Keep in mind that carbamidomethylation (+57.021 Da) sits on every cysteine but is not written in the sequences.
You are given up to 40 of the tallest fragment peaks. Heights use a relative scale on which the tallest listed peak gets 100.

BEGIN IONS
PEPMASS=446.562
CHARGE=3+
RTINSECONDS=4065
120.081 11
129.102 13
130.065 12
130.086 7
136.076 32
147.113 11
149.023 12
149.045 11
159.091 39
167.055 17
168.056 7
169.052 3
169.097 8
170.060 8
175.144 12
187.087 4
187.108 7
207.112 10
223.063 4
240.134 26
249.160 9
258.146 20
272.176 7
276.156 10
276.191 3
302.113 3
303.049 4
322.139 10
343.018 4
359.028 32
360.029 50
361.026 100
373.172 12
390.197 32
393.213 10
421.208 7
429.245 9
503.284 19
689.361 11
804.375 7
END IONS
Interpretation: VSAYIDWINEK (99%)
Modifications: none; Calculated monoisotopic mass: 1336.6663 Da; Intensity explained: 46%; Backbone bonds with an ion: 8 of 10; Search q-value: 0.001; Precursor neutral mass: 1336.664 Da
Matched peaks: y1-H2O = 129.102 | y1-NH3 = 130.086 | imm. Y = 136.076 | y1 = 147.113 | imm. W = 159.091 | b2-H2O = 169.097 | y3-NH3(2+) = 187.087 | b2 = 187.108 | b3-H2O = 240.134 | b3 = 258.146 | y2 = 276.156 | internal-DW = 302.113 | internal-SAY = 322.139 | y3-NH3 = 373.172 | y3 = 390.197 | a4 = 393.213 | b4 = 421.208 | y4 = 503.284 | y5 = 689.361

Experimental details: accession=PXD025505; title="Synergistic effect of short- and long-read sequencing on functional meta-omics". Sample details: organism: human gut metagenome; material: feces; clinical group: healthy; extract: protein fraction from sequential DNA/RNA/protein extraction, in-gel tryptic digest. The digest was prepared with trypsin. MS/MS acquired on Q Exactive HF.